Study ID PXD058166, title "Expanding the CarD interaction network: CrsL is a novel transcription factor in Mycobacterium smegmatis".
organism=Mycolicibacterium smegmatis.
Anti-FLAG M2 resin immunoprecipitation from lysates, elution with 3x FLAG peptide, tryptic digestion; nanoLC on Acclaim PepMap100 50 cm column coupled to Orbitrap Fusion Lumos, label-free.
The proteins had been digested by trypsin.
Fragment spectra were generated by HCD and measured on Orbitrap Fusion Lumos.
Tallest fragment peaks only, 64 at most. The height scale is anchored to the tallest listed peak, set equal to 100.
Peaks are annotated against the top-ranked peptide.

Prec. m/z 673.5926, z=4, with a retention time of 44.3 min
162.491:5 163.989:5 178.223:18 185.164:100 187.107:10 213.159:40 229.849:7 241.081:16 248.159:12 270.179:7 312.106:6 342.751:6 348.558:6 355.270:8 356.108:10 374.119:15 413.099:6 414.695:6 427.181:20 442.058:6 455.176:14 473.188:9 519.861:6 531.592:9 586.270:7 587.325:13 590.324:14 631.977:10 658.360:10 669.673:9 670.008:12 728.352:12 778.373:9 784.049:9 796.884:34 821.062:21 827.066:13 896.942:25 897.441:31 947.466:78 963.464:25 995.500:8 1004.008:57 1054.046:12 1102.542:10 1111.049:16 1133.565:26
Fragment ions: 185.164 is a2; 213.159 is b2; 248.159 is y2; 356.108 is int. EED-H2O; 374.119 is int. EED; 473.188 is int. VEED; 531.592 is y13^3; 586.270 is b5; 590.324 is y5; 631.977 is y16^3; 669.673 is y17^3; 670.008 is y17^3 13C; 728.352 is y12^2; 784.049 is y20^3; 796.884 is y13^2; 827.066 is y21^3; 896.942 is y15^2; 897.441 is y15^2 13C; 995.500 is y17-NH3^2; 1004.008 is y17^2; 1102.542 is y19-NH3^2; 1111.049 is y19^2
Proposed peptide: LVEEDVLTSIHIEEHEIDARDTK (confidence 0.99)
Molecular formula: C115H187N31O43 | Error: +0.5 ppm | Cleavages seen: 11 of 22 | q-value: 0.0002 | Observed mass: 2690.341 Da | Residues the ladder does not order: L1-V2, S9-I10, I12-D18, A19-D21, T22-K23
Probable co-eluting peptide: VIGLSSMAGIAGNR, 2+, precursor 673.37. Ions: 270.179 is b3; 587.325 is y6; 658.360 is y7; 963.464 is y10; 1133.565 is y12